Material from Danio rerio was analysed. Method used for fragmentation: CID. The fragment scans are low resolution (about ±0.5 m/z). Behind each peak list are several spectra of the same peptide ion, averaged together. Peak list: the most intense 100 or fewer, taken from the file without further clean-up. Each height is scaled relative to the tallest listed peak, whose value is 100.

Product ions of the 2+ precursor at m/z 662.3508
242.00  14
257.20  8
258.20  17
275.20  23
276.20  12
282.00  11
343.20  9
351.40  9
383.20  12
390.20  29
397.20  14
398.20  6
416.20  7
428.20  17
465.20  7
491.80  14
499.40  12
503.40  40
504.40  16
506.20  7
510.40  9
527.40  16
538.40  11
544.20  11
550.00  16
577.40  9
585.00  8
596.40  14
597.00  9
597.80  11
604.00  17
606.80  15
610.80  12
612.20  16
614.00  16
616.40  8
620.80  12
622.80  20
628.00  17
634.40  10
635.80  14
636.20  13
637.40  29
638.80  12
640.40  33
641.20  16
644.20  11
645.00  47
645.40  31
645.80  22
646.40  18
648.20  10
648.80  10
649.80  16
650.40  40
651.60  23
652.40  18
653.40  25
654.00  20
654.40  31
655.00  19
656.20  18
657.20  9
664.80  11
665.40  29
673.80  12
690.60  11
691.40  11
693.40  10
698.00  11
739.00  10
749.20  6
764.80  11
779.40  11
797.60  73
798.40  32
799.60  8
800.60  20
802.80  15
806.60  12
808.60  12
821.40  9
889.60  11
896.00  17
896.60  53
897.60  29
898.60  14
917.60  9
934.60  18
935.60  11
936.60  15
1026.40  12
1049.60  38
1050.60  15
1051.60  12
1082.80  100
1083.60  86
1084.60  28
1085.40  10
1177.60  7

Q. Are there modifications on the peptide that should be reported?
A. No modifications to list.

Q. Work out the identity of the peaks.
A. y(2)-H2O at 257.20; y(2)-NH3 at 258.20; y(2) at 275.20; y(3) at 390.20; b(4) at 428.20; y(4) at 503.40; y(4) 13C at 504.40; b(5) at 527.40; y(5) at 650.40; parent-H2O(2+) at 653.40; y(6) at 797.60; y(6) 13C at 798.40; y(7) at 896.60; y(7) 13C at 897.60; b(8)-NH3 at 917.60; b(8) at 934.60; b(8) 13C at 935.60; b(9) at 1049.60; b(9) 13C at 1050.60; y(9) at 1082.80; b(10) at 1177.60

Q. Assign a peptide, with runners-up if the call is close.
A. LQGEVFFIDQK
Confidence: 0.99
Could also be: none

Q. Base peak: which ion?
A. m/z 1082.80 is identified as y(9), representing the last 9 residues (GEVFFIDQK), charge 1+.

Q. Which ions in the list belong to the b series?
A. b4, b5, b8, b9 and b10.